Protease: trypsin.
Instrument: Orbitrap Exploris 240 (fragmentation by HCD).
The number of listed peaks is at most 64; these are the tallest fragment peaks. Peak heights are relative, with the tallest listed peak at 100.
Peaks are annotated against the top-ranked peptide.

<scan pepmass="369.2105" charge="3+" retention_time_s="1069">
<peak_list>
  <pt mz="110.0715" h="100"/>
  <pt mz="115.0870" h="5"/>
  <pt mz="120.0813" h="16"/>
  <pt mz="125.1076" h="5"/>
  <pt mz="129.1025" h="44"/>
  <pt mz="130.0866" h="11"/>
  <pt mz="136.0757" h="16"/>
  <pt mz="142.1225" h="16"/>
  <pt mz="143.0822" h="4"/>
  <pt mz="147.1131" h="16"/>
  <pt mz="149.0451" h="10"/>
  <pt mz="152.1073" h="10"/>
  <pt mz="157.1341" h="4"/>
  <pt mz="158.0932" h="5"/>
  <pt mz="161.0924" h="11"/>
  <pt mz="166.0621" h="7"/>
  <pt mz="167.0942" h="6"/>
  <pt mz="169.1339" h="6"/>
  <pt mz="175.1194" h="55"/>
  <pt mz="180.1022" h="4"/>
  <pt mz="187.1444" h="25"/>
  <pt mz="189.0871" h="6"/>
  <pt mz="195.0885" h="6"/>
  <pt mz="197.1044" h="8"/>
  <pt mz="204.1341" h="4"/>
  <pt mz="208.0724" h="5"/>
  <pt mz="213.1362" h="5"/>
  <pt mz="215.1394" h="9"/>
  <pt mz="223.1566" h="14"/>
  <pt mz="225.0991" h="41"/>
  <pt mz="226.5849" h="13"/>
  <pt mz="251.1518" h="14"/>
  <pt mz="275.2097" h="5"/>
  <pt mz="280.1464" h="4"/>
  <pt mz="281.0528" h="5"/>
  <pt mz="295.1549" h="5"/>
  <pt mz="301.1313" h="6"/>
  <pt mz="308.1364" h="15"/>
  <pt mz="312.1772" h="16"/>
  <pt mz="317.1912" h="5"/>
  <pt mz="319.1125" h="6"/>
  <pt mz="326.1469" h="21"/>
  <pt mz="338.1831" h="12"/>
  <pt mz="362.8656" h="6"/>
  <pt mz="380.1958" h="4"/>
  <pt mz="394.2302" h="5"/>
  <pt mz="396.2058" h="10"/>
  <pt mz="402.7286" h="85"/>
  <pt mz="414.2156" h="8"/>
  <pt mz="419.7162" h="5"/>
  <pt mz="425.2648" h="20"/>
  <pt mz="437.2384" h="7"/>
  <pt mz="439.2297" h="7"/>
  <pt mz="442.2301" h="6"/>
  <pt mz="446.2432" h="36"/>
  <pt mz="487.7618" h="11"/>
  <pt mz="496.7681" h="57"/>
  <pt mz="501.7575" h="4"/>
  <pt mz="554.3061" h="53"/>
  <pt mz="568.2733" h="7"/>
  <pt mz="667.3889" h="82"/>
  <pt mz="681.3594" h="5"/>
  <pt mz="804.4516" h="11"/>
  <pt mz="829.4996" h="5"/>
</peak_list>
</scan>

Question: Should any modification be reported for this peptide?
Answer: No, none.

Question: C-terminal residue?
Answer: Arginine [R].

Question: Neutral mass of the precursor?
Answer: (m/z − 1.00728) × 3 = 1104.610 Da.

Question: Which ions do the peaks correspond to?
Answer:
m/z 175.1194: y(1) +R
m/z 312.1772: y(2) +H
m/z 425.2648: y(3) +L
m/z 213.1362: y(3)^2
m/z 554.3061: y(4) +E
m/z 667.3889: y(5) +L
m/z 804.4516: y(6) +H
m/z 402.7286: y(6)^2
m/z 446.2432: y(7)^2 +S
m/z 496.7681: y(8)^2 +T
m/z 215.1394: b(2) +LT
m/z 439.2297: b(4) +SH
m/z 681.3594: b(6) +LE
m/z 158.0932: y(1)-NH3
m/z 295.1549: y(2)-NH3
m/z 437.2384: y(7)-H2O^2
m/z 487.7618: y(8)-H2O^2
m/z 187.1444: a(2)
m/z 161.0924: int. TS-CO
m/z 189.0871: int. TS
m/z 197.1044: int. SH-CO
m/z 223.1566: int. HL-CO
m/z 225.0991: int. SH
m/z 251.1518: int. HL
m/z 308.1364: int. TSH-H2O
m/z 326.1469: int. TSH
m/z 338.1831: int. SHL
m/z 380.1958: int. HLE
m/z 110.0715: immonium H

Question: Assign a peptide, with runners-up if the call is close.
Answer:
* LTSHLELHR [near certain, 99%]

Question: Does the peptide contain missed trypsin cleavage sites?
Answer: There are none.

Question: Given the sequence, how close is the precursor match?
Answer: The mass error is +5.1 ppm, as the calculated m/z is 369.2086.

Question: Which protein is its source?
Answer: Small ribosomal subunit protein uS15c (rps15, P56805), residues 34 to 42.